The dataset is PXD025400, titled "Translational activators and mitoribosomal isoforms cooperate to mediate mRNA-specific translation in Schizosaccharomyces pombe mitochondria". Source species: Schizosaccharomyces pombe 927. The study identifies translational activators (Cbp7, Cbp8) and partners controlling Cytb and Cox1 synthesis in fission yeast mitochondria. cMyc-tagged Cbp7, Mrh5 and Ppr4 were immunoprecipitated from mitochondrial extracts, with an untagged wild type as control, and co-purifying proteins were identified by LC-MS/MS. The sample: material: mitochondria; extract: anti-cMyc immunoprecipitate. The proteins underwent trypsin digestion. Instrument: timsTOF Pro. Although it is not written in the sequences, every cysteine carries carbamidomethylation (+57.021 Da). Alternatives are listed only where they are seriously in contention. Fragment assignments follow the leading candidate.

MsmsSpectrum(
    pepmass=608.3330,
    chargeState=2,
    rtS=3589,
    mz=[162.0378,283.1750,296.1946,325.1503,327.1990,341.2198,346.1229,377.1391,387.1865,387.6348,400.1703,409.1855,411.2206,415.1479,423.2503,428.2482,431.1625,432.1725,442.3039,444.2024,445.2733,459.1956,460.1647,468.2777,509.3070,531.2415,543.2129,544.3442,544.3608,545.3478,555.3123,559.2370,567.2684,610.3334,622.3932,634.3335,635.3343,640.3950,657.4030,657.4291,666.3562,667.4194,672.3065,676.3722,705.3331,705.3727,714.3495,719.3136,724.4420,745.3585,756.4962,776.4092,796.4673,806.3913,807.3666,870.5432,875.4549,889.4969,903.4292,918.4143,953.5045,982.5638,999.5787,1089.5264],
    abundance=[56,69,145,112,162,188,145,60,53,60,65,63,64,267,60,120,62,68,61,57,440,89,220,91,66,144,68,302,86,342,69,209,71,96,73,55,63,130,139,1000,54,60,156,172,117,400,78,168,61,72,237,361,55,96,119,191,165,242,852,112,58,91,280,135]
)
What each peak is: int NVI at 327.20, int IVQ at 341.22, b3 at 346.12, y4-NH3 at 428.25, a4 at 432.17, y4 at 445.27, b4 at 460.16, a5 at 531.24, y5 at 544.34, b5 at 559.24, y6-NH3 at 640.40, y6 at 657.43, b6 at 672.31, y7 at 756.50, y8 at 870.54, y9-NH3 at 982.56, y9 at 999.58
ID: SEENVIVQLGK
Confidence: secure, 99%
Also possible: none found
Mods: none
Chemical formula: C52H90N14O19
Calculated monoisotopic mass: 1214.6507 Da
Precursor error: +0.6 ppm
Bond coverage: 6 of 10
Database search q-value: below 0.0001
Protein match: Vigilin 1 (vgl1, O59810)
Position in protein: 688-698
Observed mass: 1214.651 Da
Stretches of unproven order: S1-E2, Q8-K11